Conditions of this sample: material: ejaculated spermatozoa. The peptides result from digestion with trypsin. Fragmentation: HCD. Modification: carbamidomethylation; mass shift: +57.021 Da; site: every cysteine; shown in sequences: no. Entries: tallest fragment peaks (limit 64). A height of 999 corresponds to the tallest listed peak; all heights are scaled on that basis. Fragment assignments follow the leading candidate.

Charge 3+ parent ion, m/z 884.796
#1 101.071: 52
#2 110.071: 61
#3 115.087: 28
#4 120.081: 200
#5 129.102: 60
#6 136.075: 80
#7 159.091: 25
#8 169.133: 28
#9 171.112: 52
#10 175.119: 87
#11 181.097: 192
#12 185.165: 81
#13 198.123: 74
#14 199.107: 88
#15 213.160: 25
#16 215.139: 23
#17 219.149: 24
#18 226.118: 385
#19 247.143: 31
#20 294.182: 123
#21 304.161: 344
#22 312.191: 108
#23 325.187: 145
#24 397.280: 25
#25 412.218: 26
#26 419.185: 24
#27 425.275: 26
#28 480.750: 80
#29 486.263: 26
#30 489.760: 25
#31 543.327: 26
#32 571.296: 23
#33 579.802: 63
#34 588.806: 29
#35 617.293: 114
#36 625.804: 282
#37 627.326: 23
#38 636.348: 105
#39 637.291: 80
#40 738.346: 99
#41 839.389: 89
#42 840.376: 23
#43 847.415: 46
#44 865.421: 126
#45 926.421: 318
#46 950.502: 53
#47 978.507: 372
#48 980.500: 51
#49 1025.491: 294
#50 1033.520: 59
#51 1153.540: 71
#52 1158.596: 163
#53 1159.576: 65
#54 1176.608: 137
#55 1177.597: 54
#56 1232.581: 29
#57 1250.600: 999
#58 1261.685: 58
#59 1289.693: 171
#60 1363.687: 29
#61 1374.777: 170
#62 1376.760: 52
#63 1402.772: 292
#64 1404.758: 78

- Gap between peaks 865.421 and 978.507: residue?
  Measured gap 113.086 versus residue mass 113.084: a match to leucine or isoleucine (L/I).

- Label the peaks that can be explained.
  175.119 (y1 +R), 304.161 (y2 +E), 419.185 (y3 +D), 637.291 (y5 +FA), 738.346 (y6 +T), 839.389 (y7 +T), 926.421 (y8 +S), 1025.491 (y9 +V), 1153.540 (y10 +Q), 1250.600 (y11 +P), 625.804 (y11(2+)), 1363.687 (y12 +L), 486.263 (b4), 865.421 (b7 +MFT), 978.507 (b8 +L), 489.760 (b8(2+)), 1176.608 (b10 +PT), 588.806 (b10(2+)), 1289.693 (b11 +L), 1402.772 (b12 +L), 1232.581 (y11-H2O), 617.293 (y11-NH3(2+)), 847.415 (b7-H2O), 480.750 (b8-H2O(2+)), 1158.596 (b10-H2O), 1159.576 (b10-NH3), 579.802 (b10-H2O(2+)), 636.348 (b11-H2O(2+)), 1374.777 (a12), 171.112 (internal PT-CO), 181.097 (internal PT-H2O), 198.123 (internal PQ-CO), 199.107 (internal PT), 215.139 (internal TL), 226.118 (internal PQ), 294.182 (internal TLP-H2O), 312.191 (internal TLP), 325.187 (internal PQV), 412.218 (internal PQVS), 425.275 (internal LPTL), 101.071 (imm(Q)), 120.081 (imm(F))

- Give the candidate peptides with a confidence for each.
  SRLEMFTLPTLLPQVSTTFADER
Probability correct: 0.99

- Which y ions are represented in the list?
  y1, y2, y3, y5, y6, y7, y8, y9, y10, y11 and y12.

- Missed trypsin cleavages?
  1, after R2.

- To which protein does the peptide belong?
  Cilia- and flagella-associated protein 43 (CFAP43, Q8NDM7), residues 549 to 571.